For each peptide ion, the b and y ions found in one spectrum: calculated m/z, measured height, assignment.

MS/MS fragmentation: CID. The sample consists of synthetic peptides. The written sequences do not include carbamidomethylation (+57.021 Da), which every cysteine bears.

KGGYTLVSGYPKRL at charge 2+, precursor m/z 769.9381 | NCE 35
288.2030 ... 3 y2 / 406.2085 ... 3 b4 /
416.2980 ... 5 y3 / 460.2716 ... 2 y8^2 /
507.2562 ... 10 b5 / 513.3508 ... 56 y4 /
516.8137 ... 2 y9^2 / 567.3375 ... 3 y10^2 /
620.3402 ... 19 b6 / 648.8691 ... 1 y11^2 /
676.4141 ... 10 y5 / 677.3799 ... 6 y12^2 /
704.3908 ... 27 b13^2 / 705.8906 ... 52 y13^2 /
719.4086 ... 57 b7 / 733.4355 ... 37 y6 /
806.4407 ... 13 b8 / 820.4676 ... 100 y7 /
863.4622 ... 4 b9 / 919.5359 ... 56 y8 /
1026.5255 ... 31 b10 / 1032.6200 ... 38 y9 /
1123.5782 ... 2 b11 / 1251.6732 ... 4 b12

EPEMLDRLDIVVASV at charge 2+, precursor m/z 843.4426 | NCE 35
276.1554 ... 4 y3 / 356.1452 ... 1 b3 /
375.2238 ... 13 y4 / 474.2922 ... 16 y5 /
543.8113 ... 3 y10^2 / 587.3763 ... 2 y6 /
600.2698 ... 5 b5 / 606.8001 ... 18 b10^2 /
656.3343 ... 63 b11^2 / 705.8685 ... 96 b12^2 /
715.2967 ... 4 b6 / 730.3949 ... 4 y13^2 /
741.3871 ... 100 b13^2 / 784.9031 ... 78 b14^2 /
815.4873 ... 14 y8 / 871.3978 ... 3 b7 /
971.5884 ... 4 y9 / 984.4819 ... 5 b8 /
1086.6154 ... 2 y10 / 1099.5088 ... 8 b9 /
1199.6995 ... 1 y11 / 1212.5929 ... 35 b10 /
1311.6613 ... 52 b11 / 1410.7297 ... 24 b12 /
1481.7668 ... 4 b13

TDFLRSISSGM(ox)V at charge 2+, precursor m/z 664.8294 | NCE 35
265.1216 ... 4 y2 / 322.1431 ... 6 y3 /
360.6874 ... 2 b6^2 / 364.1503 ... 2 b3 /
409.1751 ... 8 y4 / 417.2294 ... 1 b7^2 /
460.7455 ... 4 b8^2 / 477.2344 ... 2 b4 /
496.2072 ... 55 y5 / 532.7722 ... 3 b10^2 /
556.7921 ... 12 y10^2 / 606.2899 ... 44 b11^2 /
609.2913 ... 5 y6 / 633.3355 ... 21 b5 /
696.3232 ... 8 y7 / 720.3675 ... 4 b6 /
833.4516 ... 100 b7 / 852.4244 ... 5 y8 /
920.4836 ... 21 b8 / 965.5084 ... 3 y9 /
1007.5156 ... 10 b9 / 1064.5371 ... 5 b10 /
1112.5769 ... 3 y10

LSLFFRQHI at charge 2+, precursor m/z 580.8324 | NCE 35
201.1234 ... 5 b2 / 269.1608 ... 6 y2 /
277.1639 ... 2 y4^2 / 314.2074 ... 3 b3 /
382.7263 ... 4 b6^2 / 397.2194 ... 3 y3 /
424.2323 ... 27 y6^2 / 446.7556 ... 3 b7^2 /
461.2758 ... 4 b4 / 480.7743 ... 44 y7^2 /
515.2851 ... 86 b8^2 / 524.2903 ... 100 y8^2 /
553.3205 ... 36 y4 / 700.3889 ... 32 y5 /
764.4454 ... 8 b6 / 847.4573 ... 30 y6 /
892.5040 ... 19 b7 / 960.5414 ... 10 y7 /
1029.5629 ... 12 b8 / 1047.5735 ... 3 y8

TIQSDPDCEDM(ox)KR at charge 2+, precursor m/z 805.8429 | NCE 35
343.1976 ... 6 b3 / 427.6784 ... 1 y6^2 /
450.2493 ... 7 y3 / 533.7183 ... 17 y8^2 /
545.2566 ... 18 b5 / 565.2762 ... 4 y4 /
591.2317 ... 2 y9^2 / 634.7477 ... 7 y10^2 /
694.3188 ... 1 y5 / 698.7770 ... 16 y11^2 /
755.3190 ... 3 y12^2 / 757.3363 ... 5 b7 /
854.3495 ... 22 y6 / 969.3765 ... 2 y7 /
1046.4095 ... 1 b9 / 1066.4292 ... 100 y8 /
1161.4364 ... 5 b10 / 1181.4562 ... 6 y9 /
1268.4882 ... 13 y10 / 1396.5468 ... 3 y11 /
1436.5668 ... 1 b12